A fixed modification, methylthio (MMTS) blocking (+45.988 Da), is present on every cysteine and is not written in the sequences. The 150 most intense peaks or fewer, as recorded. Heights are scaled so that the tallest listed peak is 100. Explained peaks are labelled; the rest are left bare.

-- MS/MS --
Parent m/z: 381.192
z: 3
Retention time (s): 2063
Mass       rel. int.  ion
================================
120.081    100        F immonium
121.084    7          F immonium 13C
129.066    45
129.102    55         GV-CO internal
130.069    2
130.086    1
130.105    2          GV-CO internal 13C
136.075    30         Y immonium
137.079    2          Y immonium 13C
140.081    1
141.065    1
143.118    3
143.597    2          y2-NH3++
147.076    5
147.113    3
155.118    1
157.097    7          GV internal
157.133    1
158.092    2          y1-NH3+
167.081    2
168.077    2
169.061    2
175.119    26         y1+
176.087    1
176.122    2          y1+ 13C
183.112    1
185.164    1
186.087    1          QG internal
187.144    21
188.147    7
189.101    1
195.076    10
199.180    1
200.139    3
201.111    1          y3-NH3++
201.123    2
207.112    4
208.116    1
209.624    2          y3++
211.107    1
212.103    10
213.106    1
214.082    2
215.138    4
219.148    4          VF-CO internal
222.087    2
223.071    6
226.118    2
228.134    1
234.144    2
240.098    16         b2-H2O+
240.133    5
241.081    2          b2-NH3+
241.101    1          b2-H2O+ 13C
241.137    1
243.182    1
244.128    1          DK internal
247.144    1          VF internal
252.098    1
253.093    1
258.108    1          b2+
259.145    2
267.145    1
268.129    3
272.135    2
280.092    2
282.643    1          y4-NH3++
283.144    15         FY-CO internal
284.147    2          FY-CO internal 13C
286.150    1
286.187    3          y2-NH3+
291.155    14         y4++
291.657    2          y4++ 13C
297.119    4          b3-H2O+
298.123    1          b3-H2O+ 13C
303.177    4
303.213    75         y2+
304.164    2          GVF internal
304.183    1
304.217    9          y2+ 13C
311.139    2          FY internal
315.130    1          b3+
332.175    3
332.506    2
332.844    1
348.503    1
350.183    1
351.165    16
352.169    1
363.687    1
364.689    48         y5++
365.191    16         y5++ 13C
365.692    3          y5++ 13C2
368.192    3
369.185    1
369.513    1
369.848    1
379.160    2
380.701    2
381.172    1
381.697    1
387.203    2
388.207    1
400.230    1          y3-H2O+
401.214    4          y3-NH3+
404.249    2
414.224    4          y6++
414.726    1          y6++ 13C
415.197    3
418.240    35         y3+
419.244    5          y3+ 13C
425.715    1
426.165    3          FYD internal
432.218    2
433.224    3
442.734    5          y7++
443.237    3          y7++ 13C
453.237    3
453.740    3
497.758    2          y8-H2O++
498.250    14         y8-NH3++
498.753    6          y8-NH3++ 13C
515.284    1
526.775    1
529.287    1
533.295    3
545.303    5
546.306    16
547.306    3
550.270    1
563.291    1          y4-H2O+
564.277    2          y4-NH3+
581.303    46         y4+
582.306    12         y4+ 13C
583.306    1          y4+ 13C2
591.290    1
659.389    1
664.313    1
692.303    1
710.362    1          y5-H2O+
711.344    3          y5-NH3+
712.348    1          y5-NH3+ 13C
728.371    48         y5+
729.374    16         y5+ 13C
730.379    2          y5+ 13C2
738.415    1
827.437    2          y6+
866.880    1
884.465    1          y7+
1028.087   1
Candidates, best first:
1. EQGVFYDKR [almost certain, 99%]
Mods: none
Theoretical neutral mass: 1140.5564 Da
Share of listed intensity explained: 72%
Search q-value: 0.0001
From protein: COR domain-containing protein (Mp_1g27080, A0AAF6AUR5)
Protein positions: 62-70
Observed mass: 1140.554 Da

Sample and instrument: The sample was prepared from Marchantia polymorpha. The protein sample was treated with trypsin for digestion. Instrument: Orbitrap Exploris 480 (fragmentation by HCD).